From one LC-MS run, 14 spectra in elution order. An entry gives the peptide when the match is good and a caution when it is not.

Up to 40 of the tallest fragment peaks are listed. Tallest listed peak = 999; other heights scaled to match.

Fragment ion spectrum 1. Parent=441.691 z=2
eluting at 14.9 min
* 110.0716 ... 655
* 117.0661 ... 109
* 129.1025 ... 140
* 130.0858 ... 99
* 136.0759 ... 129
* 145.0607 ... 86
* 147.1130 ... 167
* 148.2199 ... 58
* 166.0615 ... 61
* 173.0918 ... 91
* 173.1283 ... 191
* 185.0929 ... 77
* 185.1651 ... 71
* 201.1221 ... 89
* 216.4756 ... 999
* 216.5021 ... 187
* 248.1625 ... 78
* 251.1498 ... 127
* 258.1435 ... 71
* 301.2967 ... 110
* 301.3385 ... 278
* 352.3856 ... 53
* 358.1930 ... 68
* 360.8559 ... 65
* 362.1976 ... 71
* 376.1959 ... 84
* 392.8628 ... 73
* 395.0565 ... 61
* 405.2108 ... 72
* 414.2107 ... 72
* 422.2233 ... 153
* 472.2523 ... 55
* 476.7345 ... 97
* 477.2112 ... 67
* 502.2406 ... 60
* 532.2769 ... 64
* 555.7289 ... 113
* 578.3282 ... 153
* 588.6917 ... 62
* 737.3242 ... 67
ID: no confident match

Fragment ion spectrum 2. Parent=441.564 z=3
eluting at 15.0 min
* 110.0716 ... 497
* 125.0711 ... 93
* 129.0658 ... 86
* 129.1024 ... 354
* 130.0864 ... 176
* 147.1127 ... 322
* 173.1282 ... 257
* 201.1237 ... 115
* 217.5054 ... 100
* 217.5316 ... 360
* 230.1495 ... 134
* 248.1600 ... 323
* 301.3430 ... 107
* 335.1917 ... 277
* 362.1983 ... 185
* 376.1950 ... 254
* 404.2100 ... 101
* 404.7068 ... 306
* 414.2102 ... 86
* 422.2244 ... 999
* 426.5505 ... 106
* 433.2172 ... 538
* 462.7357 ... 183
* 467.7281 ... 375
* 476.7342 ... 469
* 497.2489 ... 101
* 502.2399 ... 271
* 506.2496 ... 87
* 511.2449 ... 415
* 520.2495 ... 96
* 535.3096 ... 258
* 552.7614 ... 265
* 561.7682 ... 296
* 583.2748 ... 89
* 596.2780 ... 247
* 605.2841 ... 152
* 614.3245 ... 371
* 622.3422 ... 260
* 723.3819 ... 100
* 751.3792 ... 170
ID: no confident match

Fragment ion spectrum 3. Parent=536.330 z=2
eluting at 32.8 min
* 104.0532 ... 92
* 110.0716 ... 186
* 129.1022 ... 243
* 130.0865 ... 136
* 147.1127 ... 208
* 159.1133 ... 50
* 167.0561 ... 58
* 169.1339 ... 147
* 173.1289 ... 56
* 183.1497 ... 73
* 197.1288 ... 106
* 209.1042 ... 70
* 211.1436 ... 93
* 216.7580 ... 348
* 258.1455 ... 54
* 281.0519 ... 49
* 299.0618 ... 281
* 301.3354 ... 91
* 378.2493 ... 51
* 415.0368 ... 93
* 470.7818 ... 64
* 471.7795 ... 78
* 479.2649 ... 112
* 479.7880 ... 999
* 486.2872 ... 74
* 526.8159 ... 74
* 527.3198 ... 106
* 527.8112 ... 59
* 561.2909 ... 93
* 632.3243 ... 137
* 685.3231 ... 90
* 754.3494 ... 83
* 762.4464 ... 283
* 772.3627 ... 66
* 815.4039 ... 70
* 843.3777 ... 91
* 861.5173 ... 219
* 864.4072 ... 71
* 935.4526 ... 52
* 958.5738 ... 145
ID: no reliable match

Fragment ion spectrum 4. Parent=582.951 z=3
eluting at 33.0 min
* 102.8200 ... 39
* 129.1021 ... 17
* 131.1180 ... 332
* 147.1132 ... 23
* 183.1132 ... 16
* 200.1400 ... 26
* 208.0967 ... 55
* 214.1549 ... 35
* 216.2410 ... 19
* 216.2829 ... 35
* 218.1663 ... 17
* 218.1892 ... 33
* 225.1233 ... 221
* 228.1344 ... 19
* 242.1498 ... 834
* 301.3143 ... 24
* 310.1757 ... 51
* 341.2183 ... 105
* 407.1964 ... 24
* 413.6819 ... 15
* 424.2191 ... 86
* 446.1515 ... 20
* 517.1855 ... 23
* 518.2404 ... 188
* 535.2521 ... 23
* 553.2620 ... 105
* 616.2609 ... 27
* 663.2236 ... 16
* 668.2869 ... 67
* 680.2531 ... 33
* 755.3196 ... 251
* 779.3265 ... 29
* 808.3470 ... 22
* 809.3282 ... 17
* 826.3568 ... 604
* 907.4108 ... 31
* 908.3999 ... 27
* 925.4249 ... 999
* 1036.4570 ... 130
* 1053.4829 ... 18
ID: unassigned
A peptide near this m/z would explain some peaks: LQVASDENYK, charge 2, m/z 583.79; its peaks: 147.1132: y1 | 242.1498: b2 | 310.1757: y2 | 341.2183: b3 | 424.2191: y3 | 553.2620: y4 | 668.2869: y5 | 755.3196: y6 | 826.3568: y7 | 925.4249: y8 | 1053.4829: y9

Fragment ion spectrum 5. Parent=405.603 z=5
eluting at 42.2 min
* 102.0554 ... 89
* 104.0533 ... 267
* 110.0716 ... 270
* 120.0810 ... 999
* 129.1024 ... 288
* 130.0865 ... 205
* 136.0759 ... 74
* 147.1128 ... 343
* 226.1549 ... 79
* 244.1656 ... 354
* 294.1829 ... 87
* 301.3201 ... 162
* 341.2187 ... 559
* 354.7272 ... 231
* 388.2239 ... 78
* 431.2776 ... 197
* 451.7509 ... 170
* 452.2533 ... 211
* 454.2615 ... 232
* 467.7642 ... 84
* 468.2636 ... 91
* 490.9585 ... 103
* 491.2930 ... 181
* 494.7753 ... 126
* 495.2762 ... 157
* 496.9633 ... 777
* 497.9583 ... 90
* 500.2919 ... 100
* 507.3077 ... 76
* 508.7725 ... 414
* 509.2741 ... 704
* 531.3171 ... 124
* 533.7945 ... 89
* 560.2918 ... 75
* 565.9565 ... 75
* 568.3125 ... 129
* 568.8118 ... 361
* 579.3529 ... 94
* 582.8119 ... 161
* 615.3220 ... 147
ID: unidentified

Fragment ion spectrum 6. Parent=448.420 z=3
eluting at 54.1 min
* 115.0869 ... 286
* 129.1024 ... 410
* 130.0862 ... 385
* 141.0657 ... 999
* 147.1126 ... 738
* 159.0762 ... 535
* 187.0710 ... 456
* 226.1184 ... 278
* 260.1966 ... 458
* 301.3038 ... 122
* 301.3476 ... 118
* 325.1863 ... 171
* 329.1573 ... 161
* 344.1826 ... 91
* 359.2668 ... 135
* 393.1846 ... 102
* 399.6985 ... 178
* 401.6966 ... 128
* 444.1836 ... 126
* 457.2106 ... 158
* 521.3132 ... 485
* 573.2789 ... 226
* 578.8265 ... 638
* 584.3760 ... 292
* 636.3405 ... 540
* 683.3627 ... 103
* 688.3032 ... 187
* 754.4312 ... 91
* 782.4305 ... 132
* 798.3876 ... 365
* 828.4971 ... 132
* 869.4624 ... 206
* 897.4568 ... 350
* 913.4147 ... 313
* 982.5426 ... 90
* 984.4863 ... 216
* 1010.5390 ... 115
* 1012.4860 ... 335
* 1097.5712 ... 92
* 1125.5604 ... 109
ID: no peptide assigned

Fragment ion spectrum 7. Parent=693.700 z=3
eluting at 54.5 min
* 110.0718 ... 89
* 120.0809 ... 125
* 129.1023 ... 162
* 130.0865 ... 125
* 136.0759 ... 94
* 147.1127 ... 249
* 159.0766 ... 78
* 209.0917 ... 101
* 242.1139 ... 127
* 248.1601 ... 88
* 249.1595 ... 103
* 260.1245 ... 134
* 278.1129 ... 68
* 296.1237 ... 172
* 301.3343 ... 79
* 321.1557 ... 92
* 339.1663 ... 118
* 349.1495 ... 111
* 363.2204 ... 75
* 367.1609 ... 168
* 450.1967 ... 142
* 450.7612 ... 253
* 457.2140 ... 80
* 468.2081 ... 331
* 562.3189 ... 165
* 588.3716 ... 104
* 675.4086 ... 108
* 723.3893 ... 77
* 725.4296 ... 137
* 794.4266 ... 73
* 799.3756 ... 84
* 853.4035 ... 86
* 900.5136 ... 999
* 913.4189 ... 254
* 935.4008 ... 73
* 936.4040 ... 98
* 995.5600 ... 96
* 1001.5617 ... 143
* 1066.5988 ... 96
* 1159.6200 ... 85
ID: no peptide assigned

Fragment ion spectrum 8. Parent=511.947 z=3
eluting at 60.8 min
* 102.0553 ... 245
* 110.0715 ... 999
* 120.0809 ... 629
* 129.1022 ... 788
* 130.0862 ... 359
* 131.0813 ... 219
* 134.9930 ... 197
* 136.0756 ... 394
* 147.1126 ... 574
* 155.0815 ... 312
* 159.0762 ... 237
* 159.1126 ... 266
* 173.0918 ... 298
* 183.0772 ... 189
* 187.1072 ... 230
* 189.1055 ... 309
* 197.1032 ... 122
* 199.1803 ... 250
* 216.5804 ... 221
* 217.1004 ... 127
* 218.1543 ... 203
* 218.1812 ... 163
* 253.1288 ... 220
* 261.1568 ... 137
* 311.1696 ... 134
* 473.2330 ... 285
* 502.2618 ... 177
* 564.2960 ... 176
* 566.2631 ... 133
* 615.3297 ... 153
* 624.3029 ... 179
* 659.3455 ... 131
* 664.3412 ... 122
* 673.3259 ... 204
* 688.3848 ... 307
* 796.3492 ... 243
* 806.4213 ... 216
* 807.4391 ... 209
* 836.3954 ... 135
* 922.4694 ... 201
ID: ASPRVTVDDYLVAK
Confidence: 0.40
Runners-up: none of these (0.60)
Fragment ions:
* 102.0553 ... 245 none
* 110.0715 ... 999 none
* 120.0809 ... 629 none
* 129.1022 ... 788 y1-H2O
* 130.0862 ... 359 y1-NH3
* 131.0813 ... 219 a2
* 134.9930 ... 197 none
* 136.0756 ... 394 immonium Y
* 147.1126 ... 574 y1
* 155.0815 ... 312 none
* 159.0762 ... 237 b2
* 159.1126 ... 266 y3²⁺
* 173.0918 ... 298 none
* 183.0772 ... 189 none
* 187.1072 ... 230 none
* 189.1055 ... 309 none
* 197.1032 ... 122 none
* 199.1803 ... 250 none
* 216.5804 ... 221 none
* 217.1004 ... 127 none
* 218.1543 ... 203 none
* 218.1812 ... 163 none
* 253.1288 ... 220 none
* 261.1568 ... 137 none
* 311.1696 ... 134 none
* 473.2330 ... 285 none
* 502.2618 ... 177 none
* 564.2960 ... 176 none
* 566.2631 ... 133 none
* 615.3297 ... 153 none
* 624.3029 ... 179 none
* 659.3455 ... 131 none
* 664.3412 ... 122 none
* 673.3259 ... 204 none
* 688.3848 ... 307 y12²⁺
* 796.3492 ... 243 none
* 806.4213 ... 216 none
* 807.4391 ... 209 none
* 836.3954 ... 135 none
* 922.4694 ... 201 none

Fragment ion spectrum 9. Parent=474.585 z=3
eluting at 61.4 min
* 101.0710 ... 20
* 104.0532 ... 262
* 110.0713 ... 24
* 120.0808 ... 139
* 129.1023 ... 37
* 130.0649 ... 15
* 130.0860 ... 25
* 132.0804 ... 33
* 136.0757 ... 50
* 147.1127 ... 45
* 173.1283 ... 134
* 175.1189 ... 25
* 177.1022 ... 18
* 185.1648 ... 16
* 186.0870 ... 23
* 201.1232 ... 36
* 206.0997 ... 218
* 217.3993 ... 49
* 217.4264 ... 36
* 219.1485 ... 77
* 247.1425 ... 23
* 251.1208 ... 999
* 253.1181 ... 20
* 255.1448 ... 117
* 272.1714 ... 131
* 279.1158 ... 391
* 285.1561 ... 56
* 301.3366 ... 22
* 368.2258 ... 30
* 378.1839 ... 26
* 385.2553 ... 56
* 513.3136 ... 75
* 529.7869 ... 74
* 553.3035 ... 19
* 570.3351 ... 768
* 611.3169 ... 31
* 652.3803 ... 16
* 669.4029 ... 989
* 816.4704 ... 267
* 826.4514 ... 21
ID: TVYPMERLVADK
Confidence: 0.50
Runners-up: none of these (0.50)
Fragment ions:
* 101.0710 ... 20 none
* 104.0532 ... 262 immonium M
* 110.0713 ... 24 none
* 120.0808 ... 139 none
* 129.1023 ... 37 y1-H2O
* 130.0649 ... 15 none
* 130.0860 ... 25 y1-NH3
* 132.0804 ... 33 none
* 136.0757 ... 50 immonium Y
* 147.1127 ... 45 y1
* 173.1283 ... 134 a2
* 175.1189 ... 25 none
* 177.1022 ... 18 none
* 185.1648 ... 16 none
* 186.0870 ... 23 none
* 201.1232 ... 36 b2
* 206.0997 ... 218 none
* 217.3993 ... 49 none
* 217.4264 ... 36 none
* 219.1485 ... 77 none
* 247.1425 ... 23 none
* 251.1208 ... 999 none
* 253.1181 ... 20 none
* 255.1448 ... 117 none
* 272.1714 ... 131 none
* 279.1158 ... 391 none
* 285.1561 ... 56 none
* 301.3366 ... 22 none
* 368.2258 ... 30 none
* 378.1839 ... 26 none
* 385.2553 ... 56 none
* 513.3136 ... 75 none
* 529.7869 ... 74 y9²⁺
* 553.3035 ... 19 none
* 570.3351 ... 768 none
* 611.3169 ... 31 y10²⁺
* 652.3803 ... 16 none
* 669.4029 ... 989 none
* 816.4704 ... 267 none
* 826.4514 ... 21 none

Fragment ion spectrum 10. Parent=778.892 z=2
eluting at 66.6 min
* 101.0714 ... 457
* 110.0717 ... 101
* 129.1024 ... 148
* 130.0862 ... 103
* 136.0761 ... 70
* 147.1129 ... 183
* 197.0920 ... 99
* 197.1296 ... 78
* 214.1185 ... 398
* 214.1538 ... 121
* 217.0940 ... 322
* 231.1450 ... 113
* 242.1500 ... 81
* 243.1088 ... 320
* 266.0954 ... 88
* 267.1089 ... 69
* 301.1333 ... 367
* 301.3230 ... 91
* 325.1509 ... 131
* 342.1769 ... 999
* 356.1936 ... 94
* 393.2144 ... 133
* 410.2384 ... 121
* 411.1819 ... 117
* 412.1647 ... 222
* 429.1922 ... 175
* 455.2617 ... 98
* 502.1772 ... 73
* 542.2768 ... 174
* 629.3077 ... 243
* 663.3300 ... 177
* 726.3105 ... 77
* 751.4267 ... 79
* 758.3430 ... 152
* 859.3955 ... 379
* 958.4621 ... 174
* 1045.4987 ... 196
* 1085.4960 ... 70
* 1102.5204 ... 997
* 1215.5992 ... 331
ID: unidentified

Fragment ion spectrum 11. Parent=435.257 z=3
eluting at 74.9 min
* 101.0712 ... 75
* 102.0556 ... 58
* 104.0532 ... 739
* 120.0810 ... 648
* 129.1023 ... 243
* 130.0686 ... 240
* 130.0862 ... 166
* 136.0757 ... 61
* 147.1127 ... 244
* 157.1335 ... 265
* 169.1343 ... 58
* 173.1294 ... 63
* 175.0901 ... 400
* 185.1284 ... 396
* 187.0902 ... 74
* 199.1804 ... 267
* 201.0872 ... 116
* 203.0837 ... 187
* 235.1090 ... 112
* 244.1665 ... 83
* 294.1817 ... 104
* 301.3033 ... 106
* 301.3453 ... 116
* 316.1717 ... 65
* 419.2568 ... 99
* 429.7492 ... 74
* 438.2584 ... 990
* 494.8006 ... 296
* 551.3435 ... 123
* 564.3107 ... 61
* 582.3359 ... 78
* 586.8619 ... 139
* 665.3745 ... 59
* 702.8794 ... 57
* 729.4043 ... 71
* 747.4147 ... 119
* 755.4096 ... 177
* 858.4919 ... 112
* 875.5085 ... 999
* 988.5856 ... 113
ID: not identified

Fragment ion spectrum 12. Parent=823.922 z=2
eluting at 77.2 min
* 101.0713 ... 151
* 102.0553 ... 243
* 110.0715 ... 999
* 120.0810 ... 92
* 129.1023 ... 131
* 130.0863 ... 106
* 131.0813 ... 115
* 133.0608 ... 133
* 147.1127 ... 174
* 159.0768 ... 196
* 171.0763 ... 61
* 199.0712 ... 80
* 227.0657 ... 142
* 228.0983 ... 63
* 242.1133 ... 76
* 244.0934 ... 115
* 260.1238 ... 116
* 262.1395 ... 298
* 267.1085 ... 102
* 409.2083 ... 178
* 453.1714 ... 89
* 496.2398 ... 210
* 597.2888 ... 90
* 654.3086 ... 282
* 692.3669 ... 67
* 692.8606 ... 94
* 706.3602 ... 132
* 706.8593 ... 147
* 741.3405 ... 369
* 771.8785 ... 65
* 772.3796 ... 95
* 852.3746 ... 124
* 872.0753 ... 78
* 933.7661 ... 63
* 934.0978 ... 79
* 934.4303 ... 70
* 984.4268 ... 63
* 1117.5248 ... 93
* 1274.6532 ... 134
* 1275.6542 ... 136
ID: unknown
A peptide near this m/z would explain some peaks: TGTLTQNRMTVAHMWFDNQIHEADTTEDQSGTSFDK, charge 5, m/z 823.37; its peaks: 147.1127: y1 | 159.0768: b2 | 260.1238: b3 | 262.1395: y2 | 409.2083: y3 | 496.2398: y4 | 597.2888: y5 | 654.3086: y6 | 741.3405: y7 | 984.4268: y9 | 1274.6532: b12

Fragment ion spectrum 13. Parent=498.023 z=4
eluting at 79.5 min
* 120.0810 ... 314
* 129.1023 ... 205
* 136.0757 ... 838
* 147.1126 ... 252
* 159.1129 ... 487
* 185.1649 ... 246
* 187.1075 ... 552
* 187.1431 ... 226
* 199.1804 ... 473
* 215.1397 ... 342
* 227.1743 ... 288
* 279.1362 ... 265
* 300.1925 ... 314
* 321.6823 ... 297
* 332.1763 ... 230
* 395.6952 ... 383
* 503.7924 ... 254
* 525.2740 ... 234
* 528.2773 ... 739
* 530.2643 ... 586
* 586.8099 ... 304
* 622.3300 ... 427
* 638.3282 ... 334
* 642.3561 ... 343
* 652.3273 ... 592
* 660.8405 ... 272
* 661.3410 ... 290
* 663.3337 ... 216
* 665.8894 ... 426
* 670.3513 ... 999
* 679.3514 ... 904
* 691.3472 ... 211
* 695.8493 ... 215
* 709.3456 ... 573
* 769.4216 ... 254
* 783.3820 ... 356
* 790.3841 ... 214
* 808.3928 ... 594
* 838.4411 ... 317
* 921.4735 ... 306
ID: not identified

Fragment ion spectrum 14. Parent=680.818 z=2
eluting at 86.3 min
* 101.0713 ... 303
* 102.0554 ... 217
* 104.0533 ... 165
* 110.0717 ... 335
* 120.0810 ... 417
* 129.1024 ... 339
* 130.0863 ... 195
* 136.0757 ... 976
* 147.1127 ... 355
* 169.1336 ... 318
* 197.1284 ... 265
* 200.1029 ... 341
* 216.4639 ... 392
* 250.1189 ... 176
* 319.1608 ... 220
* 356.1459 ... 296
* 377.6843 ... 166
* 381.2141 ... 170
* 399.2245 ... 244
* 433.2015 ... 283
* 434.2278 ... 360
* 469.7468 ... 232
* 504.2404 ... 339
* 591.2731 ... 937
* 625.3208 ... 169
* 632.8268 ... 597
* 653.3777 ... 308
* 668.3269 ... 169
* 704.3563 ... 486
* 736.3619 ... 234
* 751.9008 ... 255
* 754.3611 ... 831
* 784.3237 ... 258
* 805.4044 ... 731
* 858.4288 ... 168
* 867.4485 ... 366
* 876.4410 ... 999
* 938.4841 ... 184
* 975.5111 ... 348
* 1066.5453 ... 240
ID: unknown

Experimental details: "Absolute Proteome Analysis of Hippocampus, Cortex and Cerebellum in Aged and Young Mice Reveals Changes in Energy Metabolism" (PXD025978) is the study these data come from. The sample derives from Mus musculus. Sample details: strain: C57BL/10J; extract: SDS lysate, MED FASP LysC and trypsin digest. Protein cleavage by trypsin. Instrument: Q Exactive HF, HCD.